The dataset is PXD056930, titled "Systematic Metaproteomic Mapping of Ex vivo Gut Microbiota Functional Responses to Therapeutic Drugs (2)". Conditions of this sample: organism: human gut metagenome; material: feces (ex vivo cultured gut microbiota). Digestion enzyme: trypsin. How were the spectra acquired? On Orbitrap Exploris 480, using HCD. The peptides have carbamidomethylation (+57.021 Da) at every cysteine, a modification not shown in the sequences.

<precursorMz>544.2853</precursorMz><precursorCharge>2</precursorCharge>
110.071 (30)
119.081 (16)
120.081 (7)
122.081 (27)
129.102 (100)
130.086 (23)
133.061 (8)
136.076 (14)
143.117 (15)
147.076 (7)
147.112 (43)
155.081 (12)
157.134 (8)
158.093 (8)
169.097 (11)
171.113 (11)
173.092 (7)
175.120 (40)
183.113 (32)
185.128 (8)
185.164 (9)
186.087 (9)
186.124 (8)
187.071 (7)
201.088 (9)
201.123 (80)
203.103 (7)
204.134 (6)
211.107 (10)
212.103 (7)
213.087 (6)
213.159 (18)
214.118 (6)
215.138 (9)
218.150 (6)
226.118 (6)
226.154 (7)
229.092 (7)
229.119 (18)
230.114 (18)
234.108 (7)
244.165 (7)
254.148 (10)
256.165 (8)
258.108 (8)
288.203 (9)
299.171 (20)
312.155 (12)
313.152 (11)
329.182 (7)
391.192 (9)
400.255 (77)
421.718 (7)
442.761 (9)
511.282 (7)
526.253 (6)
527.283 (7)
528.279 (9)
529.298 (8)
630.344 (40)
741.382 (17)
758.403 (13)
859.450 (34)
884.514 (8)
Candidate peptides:
* EVTQTEPGVK [0.99]
PTMs: none
Theoretical neutral mass: 1086.5557 Da
Explained intensity: 49%
Backbone bonds with an ion: 6 of 9
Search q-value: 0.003
Order not fixed by the main ion series: E1-V2, P7-V9
Peak annotations:
- 147.112: y1+
- 400.255: y4+
- 529.298: y5+
- 630.344: y6+
- 758.403: y7+
- 859.450: y8+
- 229.119: b2+
- 129.102: y1-H2O+
- 130.086: y1-NH3+
- 511.282: y5-H2O+
- 741.382: y7-NH3+
- 421.718: y8-NH3++
- 211.107: b2-H2O+
- 312.155: b3-H2O+
- 201.123: a2+
- 254.148: int. PGV
- 329.182: int. VTQ